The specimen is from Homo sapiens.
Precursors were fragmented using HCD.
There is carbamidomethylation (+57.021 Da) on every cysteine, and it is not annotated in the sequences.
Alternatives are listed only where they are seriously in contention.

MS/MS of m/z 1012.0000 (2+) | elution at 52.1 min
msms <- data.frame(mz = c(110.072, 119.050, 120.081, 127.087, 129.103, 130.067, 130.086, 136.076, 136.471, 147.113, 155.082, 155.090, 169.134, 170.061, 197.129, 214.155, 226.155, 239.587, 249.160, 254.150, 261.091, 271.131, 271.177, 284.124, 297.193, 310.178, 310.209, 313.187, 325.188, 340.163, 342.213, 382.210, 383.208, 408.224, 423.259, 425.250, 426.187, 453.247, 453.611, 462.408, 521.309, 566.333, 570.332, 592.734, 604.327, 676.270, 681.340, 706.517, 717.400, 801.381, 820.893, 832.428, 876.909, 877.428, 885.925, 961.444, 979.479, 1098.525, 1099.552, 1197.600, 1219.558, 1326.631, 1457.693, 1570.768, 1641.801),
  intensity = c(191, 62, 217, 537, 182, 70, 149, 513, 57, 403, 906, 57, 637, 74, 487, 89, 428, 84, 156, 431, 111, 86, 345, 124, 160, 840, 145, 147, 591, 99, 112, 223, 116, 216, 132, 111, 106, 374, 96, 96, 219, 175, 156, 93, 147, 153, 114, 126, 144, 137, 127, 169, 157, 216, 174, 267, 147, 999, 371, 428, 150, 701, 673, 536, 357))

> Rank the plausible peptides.
GPVQALMEVHEDFFLYK [99%]

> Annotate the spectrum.
110.07 (immonium H), 120.08 (immonium F), 127.09 (a2), 129.10 (y1-H2O), 130.09 (y1-NH3), 136.08 (immonium Y), 147.11 (y1), 155.08 (b2), 169.13 (int. PV-CO), 197.13 (int. PV), 226.16 (a3), 254.15 (b3), 261.09 (int. ME), 310.18 (y2), 313.19 (int. QAL), 325.19 (int. PVQ), 382.21 (b4), 423.26 (y3), 425.25 (a5), 453.25 (b5), 566.33 (b6), 570.33 (y4), 717.40 (y5), 832.43 (y6), 1098.53 (y8), 1197.60 (y9), 1326.63 (y10), 1457.69 (y11), 1570.77 (y12), 1641.80 (y13)

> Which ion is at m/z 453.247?
At m/z 453.247: b5, corresponding to the first 5 residues (GPVQA), charge 1+.

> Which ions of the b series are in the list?
b2, b3, b4, b5 and b6.